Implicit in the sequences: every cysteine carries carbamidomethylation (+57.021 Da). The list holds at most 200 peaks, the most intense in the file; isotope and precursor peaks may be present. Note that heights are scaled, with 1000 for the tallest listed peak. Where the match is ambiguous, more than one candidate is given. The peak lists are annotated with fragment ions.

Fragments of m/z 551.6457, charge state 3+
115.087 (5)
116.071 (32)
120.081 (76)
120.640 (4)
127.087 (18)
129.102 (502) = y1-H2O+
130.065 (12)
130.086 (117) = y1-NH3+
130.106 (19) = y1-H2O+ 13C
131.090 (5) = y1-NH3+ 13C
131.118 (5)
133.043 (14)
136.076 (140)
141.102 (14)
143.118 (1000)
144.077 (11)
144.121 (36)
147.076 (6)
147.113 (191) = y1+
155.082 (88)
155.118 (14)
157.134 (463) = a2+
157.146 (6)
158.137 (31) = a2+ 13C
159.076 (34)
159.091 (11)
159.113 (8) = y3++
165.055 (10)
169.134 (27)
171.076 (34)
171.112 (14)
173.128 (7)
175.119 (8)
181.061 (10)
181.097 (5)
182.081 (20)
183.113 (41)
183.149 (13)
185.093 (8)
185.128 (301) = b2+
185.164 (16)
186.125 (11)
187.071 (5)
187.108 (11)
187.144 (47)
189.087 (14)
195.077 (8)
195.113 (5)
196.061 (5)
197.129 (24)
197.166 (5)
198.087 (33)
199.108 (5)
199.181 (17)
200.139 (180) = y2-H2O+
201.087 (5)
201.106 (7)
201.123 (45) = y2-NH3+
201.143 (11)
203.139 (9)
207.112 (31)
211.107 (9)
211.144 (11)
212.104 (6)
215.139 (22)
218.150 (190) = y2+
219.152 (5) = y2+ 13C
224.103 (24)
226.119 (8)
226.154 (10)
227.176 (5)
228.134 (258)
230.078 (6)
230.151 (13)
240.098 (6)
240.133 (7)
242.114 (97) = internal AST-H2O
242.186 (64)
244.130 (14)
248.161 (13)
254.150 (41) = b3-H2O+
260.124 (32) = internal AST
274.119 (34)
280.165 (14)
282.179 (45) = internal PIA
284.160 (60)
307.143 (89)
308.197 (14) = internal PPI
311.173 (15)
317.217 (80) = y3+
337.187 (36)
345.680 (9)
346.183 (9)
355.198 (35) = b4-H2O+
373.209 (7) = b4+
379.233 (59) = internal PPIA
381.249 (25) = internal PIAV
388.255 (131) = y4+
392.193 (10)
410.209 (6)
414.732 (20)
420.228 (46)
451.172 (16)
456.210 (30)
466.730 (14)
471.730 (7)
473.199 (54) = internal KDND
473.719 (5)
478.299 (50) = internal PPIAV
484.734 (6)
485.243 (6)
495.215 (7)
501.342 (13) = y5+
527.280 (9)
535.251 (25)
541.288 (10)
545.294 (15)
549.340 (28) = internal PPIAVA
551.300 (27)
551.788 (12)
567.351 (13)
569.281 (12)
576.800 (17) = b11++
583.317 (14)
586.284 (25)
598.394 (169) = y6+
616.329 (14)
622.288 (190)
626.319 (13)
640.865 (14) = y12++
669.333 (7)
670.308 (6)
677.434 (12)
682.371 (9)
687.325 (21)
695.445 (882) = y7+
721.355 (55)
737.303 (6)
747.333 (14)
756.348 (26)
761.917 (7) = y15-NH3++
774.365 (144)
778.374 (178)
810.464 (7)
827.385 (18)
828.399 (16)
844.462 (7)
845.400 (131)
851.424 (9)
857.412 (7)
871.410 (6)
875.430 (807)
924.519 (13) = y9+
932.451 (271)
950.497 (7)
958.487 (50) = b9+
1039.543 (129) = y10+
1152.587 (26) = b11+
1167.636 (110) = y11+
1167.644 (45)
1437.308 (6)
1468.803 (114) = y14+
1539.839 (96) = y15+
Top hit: IASTLKDNDPPIAVAK
Confidence: 0.99
Molecular formula: C73H125N19O24; Precursor mass error: +0.5 ppm; Explained intensity: 46%; Bonds covered: 13 of 15

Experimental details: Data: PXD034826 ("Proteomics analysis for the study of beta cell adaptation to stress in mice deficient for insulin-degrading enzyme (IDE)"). The biological material was derived from Mus musculus. The sample: strain: NOD; material: pancreatic islets. The proteins were cleaved with trypsin. Instrument: timsTOF. The peak lists were processed by MaxQuant, which moves fragments of known charge to their 1+ m/z.